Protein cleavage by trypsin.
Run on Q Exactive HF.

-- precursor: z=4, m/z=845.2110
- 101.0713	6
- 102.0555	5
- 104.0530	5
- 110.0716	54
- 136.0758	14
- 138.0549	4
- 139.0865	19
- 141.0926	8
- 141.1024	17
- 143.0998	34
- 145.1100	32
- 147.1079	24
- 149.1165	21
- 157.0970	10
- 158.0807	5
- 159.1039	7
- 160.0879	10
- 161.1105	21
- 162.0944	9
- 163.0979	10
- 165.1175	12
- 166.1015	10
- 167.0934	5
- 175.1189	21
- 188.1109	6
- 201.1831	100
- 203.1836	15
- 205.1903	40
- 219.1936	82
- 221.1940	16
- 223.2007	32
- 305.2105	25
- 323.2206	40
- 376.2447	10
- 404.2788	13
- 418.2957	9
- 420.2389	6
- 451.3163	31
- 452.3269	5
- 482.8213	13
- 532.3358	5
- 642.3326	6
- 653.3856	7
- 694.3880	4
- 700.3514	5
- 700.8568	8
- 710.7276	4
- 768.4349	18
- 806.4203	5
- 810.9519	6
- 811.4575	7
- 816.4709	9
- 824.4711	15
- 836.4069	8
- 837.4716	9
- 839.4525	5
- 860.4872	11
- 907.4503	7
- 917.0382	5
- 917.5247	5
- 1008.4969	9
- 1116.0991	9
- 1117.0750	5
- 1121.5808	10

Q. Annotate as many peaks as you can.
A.
175.1189  y1
642.3326  y6
836.4069  y8
907.4503  y9
1008.4969  y10
1121.5808  y11
376.2447  b1
532.3358  b3
482.8213  b4++
653.3856  b7++
810.9519  b10++
860.4872  b11++
917.0382  b12++
824.4711  b18+++
101.0713  imm(Q)
102.0555  imm(E)
104.0530  imm(M)
110.0716  imm(H)
305.2105  tag ion
811.4575  b10++ M+1

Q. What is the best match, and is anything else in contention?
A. (+304.21)-AGVK(+304.21)PEDVSEVIMGHVLTAGHGQNPAR
Confidence in the match: secure, 99%

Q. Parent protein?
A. Acetyl-CoA acetyltransferase 2 (A0A3Q1FZF1), residues 43 to 69 (shared; other genes: 1).